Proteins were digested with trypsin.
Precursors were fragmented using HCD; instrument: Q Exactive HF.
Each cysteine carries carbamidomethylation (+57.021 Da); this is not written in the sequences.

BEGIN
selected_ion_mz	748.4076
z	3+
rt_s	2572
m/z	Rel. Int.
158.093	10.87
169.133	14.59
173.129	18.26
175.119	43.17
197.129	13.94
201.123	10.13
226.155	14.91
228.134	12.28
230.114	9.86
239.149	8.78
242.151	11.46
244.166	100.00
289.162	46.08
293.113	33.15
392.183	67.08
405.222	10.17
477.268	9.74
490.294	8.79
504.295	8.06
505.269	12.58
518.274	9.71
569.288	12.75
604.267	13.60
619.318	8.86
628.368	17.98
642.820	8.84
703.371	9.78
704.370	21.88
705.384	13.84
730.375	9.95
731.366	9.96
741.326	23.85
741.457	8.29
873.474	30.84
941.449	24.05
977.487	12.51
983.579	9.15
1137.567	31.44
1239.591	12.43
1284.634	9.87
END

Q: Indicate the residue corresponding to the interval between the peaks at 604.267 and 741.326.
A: Taking the difference yields 137.059, in agreement with histidine (H), residue mass 137.059.

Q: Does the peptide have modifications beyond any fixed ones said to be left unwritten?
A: No, there is none to report.

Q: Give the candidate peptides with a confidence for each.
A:
1. VPAHVDKIVFPVSIHEADNR (99%)

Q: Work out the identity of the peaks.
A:
y1-NH3 158.093
a2 169.133
y1 175.119
b2 197.129
y2 289.162
b4 405.222
b5 504.295
y10 2+ 569.288
y5 604.267
b6 619.318
y11 2+ 642.820
y6 741.326
y8 941.449
y10 1137.567
y11 1284.634

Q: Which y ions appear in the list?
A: y1, y2, y5, y6, y8, y10 and y11.